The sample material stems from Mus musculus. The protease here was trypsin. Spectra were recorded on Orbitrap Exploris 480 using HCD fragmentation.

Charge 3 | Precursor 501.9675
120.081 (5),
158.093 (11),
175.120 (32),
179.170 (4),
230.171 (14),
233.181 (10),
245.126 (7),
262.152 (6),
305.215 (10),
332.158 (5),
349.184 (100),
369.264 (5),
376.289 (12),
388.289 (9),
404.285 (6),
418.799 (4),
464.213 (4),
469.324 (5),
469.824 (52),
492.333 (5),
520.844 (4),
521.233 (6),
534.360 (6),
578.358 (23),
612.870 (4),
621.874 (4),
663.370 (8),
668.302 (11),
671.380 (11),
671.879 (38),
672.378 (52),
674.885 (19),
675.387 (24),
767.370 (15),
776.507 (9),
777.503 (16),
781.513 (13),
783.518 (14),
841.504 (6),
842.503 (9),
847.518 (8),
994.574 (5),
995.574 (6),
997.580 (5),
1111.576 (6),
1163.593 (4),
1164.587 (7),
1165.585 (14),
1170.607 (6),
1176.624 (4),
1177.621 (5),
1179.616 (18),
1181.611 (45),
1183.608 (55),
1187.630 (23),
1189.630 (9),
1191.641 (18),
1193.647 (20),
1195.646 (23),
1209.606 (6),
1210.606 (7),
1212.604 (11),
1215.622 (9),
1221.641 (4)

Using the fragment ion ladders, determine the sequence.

The neutral mass calculated from the precursor m/z 501.9675 and charge 3+ is 1502.881 Da.

The y-ion series, read from the C-terminus, with a start of 19.018 (water plus a proton):
y1 175.120: +156.102 = R
y2 262.152: +87.032 = S
y3 349.184: +87.032 = S
y4 464.213: +115.029 = D
y5 521.233: +57.020 = G
y6 668.302: +147.069 = F
y7 767.370: +99.068 = V
Last y ion to MH+: 736.52 = K(+304.21) with the terminal +304.21

Match: [TMTpro]-K[TMTpro]VFGDSSR, calculated mass 1502.870 Da.

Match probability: 0.99
Labelled peaks: y3+ (349.184), y1+ (175.120), b5++ (578.358), y7+ (767.370), y1-NH3+ (158.093), y6+ (668.302), intact tag (305.215), y2-NH3+ (245.126), y5+ (521.233), y2+ (262.152), b3++ (492.333), y3-NH3+ (332.158), b1++ (369.264), imm. F (120.081), b6++ (621.874), b4++ (520.844), b6-H2O++ (612.870), b2++ (418.799), y4+ (464.213)